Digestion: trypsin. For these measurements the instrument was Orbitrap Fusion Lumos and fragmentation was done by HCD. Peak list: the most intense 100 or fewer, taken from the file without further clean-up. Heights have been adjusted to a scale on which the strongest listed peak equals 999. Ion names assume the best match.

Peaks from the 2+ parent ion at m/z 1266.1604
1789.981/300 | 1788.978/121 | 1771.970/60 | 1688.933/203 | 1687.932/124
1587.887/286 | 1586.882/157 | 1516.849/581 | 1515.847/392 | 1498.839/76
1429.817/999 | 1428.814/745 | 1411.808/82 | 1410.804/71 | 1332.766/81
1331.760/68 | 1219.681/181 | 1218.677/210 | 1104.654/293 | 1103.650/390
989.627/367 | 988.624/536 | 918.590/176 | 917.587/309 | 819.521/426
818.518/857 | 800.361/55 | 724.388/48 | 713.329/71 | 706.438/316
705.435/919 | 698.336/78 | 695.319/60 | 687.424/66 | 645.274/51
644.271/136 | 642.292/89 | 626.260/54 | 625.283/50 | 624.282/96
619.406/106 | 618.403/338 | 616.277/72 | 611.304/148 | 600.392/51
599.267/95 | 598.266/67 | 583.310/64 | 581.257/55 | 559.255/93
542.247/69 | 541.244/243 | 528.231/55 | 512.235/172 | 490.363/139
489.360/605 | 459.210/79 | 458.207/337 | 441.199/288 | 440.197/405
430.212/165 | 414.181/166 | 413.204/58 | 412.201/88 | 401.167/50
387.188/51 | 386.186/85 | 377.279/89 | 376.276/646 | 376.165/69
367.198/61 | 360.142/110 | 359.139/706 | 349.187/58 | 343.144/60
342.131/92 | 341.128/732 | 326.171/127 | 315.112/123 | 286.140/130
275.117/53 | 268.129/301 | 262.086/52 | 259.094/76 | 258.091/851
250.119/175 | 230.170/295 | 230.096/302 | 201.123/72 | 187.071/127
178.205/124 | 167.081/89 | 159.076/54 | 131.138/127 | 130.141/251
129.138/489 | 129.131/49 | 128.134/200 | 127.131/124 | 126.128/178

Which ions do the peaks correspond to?
1429.82 → y11+ isotope
705.44 → y4+
818.52 → y5+
258.09 → int PC(+57.02)
1428.81 → y11+
341.13 → int PC(+57.02)T-H2O
359.14 → int PC(+57.02)T
376.28 → y1+
489.36 → y2+
1516.85 → y12+ isotope
988.62 → y7+
129.14 → tag reporter
819.52 → y5+ isotope
1515.85 → y12+
1103.65 → y8+
989.63 → y7+ isotope
618.40 → y3+
458.21 → int VPC(+57.02)T
706.44 → y4+ isotope
917.59 → y6+
230.10 → int PC(+57.02)-CO
268.13 → b3-H2O+
230.17 → cleaved tag
1104.65 → y8+ isotope
441.20 → int PLDD
1587.89 → y13+ isotope
130.14 → tag reporter
1218.68 → y9+
1688.93 → y14+ isotope
128.13 → tag reporter
1219.68 → y9+ isotope
126.13 → tag reporter
918.59 → y6+ isotope
512.24 → int PLDDA
1586.88 → y13+
611.30 → int PLDDAV
490.36 → y2+ isotope
644.27 → b6+
286.14 → b3+
131.14 → tag reporter
187.07 → b2+
326.17 → int EVP
127.13 → tag reporter
1687.93 → y14+
1788.98 → y15+
360.14 → int PC(+57.02)T isotope
619.41 → y3+ isotope
559.26 → int PC(+57.02)TVT
342.13 → int PC(+57.02)T-H2O isotope
377.28 → y1+ isotope
1411.81 → y11-H2O+ isotope
1332.77 → y10+ isotope
459.21 → int VPC(+57.02)T isotope
259.09 → int PC(+57.02) isotope
201.12 → int TV
616.28 → a6+
1410.80 → y11-H2O+
1331.76 → y10+
687.42 → y4-H2O+
413.20 → int SPLD
159.08 → a2+
626.26 → b6-H2O+
262.09 → int C(+57.02)T
600.39 → y3-H2O+
645.27 → b6+ isotope
401.17 → int DDAV
129.13 → tag reporter

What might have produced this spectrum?
- GEVPC(+57.02)TVTTASPLDDAVLSELK(+229.16)	confident, 99%

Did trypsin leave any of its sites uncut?
None were missed.

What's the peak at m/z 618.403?
The peak at m/z 618.403 belongs to y3+, i.e. the last 3 residues (ELK), charge 1+.

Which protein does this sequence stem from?
ATP synthase peripheral stalk subunit OSCP, mitochondrial (Atp5po, Q9DB20), residues 137 to 158.